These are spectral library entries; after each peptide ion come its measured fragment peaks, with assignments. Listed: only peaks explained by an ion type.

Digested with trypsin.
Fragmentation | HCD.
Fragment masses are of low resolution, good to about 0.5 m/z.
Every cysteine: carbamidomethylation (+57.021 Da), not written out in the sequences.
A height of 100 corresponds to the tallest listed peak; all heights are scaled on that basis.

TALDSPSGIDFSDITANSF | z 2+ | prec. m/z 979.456
> 145.0[100%] a2
> 173.0[90%] b2
> 253.0[66%] y2
> 286.1[66%] b3
> 349.1[26%] y3-H2O
> 367.2[50%] y3
> 373.1[25%] a4
> 401.3[27%] b4
> 470.2[86%] b5-H2O
> 488.2[27%] b5
> 539.2[35%] y5
> 711.2[29%] b8-H2O
> 1104.5[26%] b11
> 1306.7[53%] b13
Estimated confidence: almost certain

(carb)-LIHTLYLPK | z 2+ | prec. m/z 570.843
> 110.0[61%] immonium H
> 129.1[51%] a1
> 136.0[21%] immonium Y
> 147.1[19%] y1
> 157.1[21%] b1
> 226.1[32%] y2-H2O
> 244.1[100%] y2
> 407.2[9%] b3
> 490.2[11%] b4-H2O
> 508.2[18%] b4
> 509.2[7%] b4 iso1
> 520.3[7%] y4
> 603.2[11%] b5-H2O
> 621.3[10%] b5
> 734.4[10%] y6
> 871.6[6%] y7
Estimated confidence: highly likely

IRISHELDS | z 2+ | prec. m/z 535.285
> 106.0[4%] y1
> 110.0[16%] immonium H
> 203.0[9%] y2-H2O
> 221.1[11%] y2
> 253.1[12%] b2-NH3
> 270.1[11%] b2
> 304.2[74%] b5++
> 355.2[12%] a3
> 368.7[100%] b6++
> 383.2[4%] b3
> 425.2[24%] b7++
> 452.3[4%] b4-H2O
> 470.2[21%] b4
> 471.2[6%] b4 iso1
> 482.7[38%] b8++
> 579.3[21%] a5
> 589.2[3%] b5-H2O
> 600.3[4%] y5
> 607.3[91%] b5
> 608.3[27%] b5 iso1
> 719.4[6%] b6-NH3
> 736.4[56%] b6
> 737.3[16%] b6 iso1
> 821.5[3%] a7
Estimated confidence: almost certain